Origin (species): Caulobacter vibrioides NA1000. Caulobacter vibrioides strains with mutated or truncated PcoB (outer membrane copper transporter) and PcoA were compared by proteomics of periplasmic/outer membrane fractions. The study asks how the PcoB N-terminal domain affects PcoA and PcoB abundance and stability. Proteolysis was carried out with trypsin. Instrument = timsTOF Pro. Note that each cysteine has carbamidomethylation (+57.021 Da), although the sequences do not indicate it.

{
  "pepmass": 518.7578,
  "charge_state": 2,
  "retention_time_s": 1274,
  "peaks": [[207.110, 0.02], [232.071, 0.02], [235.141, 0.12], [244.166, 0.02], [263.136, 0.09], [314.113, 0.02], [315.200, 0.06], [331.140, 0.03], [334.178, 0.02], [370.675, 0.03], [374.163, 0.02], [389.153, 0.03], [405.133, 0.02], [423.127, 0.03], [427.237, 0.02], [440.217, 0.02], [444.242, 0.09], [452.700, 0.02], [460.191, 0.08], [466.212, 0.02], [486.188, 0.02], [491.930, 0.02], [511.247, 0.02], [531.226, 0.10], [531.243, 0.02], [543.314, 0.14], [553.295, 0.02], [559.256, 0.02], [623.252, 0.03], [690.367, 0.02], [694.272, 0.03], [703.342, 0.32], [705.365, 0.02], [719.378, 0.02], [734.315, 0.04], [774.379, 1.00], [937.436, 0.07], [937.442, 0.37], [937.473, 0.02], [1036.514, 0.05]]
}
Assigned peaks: {"235.141": "a2", "244.166": "y2", "263.136": "b2", "315.200": "y3", "331.140": "ACV internal", "334.178": "b3", "444.242": "y4", "543.314": "y5", "703.342": "y6", "774.379": "y7", "937.442": "y8", "1036.514": "prec"}
Interpretation: VYACVEAPK
Estimated probability: 0.99
Modified residues: only the fixed ones
Precursor error: -4.7 ppm
Matched intensity: 74%
Backbone bonds with an ion: 7 of 8
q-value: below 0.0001
From protein: NADH-quinone oxidoreductase subunit D (nuoD, Q9A6X4)
Protein positions: 331-339
Neutral mass: 1035.501 Da
Specificity: one end was not made by the enzyme